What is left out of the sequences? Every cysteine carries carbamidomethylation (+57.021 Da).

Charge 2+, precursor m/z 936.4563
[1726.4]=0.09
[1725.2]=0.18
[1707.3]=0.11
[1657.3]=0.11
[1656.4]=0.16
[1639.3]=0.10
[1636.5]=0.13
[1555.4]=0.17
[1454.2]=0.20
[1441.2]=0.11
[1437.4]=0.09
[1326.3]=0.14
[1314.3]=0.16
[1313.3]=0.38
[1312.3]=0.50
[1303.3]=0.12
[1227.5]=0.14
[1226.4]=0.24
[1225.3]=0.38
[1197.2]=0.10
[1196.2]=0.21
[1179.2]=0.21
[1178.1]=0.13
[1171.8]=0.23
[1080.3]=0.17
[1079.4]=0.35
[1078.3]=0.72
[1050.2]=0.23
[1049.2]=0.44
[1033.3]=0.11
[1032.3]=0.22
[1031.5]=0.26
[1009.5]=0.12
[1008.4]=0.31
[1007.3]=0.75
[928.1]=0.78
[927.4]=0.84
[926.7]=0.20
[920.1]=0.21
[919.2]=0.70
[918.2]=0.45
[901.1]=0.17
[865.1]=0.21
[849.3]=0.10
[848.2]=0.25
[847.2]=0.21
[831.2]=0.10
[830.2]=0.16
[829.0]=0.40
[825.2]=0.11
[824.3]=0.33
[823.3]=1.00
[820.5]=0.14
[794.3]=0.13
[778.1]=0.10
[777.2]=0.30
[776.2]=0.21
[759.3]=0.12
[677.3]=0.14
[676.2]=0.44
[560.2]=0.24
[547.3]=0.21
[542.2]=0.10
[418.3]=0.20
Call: SQTNESFAALFEESIAK
Assignment confidence: 99%
Molecular formula: C82H126N20O30 | Bond coverage: 10 of 16 | Observed mass: 1870.898 Da | Stretches of unproven order: S1-Q2, N4-E5, A9-L10, S14-K17
Fragment assignments:
418.3 → y4
542.2 → b5-H2O
547.3 → y5
560.2 → b5
676.2 → y6
677.3 → y6 iso1
776.2 → b7-H2O
777.2 → b7-NH3
778.1 → b7-NH3 iso1
794.3 → b7
823.3 → y7
824.3 → y7 iso1
829.0 → y15^2+
847.2 → b8-H2O
848.2 → b8-NH3
849.3 → b8-NH3 iso1
865.1 → b8
918.2 → b9-H2O
919.2 → b9-NH3 or y8-NH3
927.4 → parent-H2O^2+
928.1 → parent-NH3^2+
1007.3 → y9
1008.4 → y9 iso1
1049.2 → b10
1050.2 → b10 iso1
1078.3 → y10
1079.4 → y10 iso1
1179.2 → b11-NH3
1196.2 → b11
1197.2 → b11 iso1
1225.3 → y11
1226.4 → y11 iso1
1312.3 → y12
1313.3 → y12 iso1
1437.4 → b13-NH3
1555.4 → y14
1636.5 → b15-H2O
1656.4 → y15
1657.3 → y15 iso1

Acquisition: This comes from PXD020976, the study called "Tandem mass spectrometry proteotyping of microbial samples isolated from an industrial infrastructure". The proteins underwent trypsin digestion. Instrument of acquisition: LTQ Orbitrap. Fragment m/z values are accurate only to about 0.5.